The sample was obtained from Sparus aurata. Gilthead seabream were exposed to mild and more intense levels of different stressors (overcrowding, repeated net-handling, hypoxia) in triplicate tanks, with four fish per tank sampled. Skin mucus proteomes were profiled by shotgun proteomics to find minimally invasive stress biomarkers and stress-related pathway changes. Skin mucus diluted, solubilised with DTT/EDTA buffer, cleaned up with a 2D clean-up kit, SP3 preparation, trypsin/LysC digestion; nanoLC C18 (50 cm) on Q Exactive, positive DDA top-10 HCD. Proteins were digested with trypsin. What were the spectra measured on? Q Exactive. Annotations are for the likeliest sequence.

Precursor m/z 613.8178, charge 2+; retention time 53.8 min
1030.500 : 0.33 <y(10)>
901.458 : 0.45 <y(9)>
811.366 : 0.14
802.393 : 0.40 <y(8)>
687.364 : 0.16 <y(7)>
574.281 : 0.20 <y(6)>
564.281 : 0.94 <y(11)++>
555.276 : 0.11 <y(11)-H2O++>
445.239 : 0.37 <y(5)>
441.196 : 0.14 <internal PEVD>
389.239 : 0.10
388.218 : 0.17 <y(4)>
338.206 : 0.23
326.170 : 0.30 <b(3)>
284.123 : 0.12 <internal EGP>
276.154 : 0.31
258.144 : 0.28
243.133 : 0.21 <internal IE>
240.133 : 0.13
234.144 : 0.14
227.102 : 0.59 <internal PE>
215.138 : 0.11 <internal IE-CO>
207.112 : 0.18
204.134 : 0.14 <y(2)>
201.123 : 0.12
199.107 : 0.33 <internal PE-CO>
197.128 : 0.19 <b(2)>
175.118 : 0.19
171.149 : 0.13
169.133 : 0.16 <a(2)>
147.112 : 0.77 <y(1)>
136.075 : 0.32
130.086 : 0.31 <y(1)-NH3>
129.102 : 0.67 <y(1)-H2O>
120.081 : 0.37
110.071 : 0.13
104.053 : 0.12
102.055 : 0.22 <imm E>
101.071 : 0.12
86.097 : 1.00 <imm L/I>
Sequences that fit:
1. VPEVDIEGPSGK [99%]
Calculated monoisotopic mass: 1225.6190 Da
Precursor error: +1.6 ppm
Intensity explained: 74%
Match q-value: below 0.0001
Stretches of unproven order: P9-S10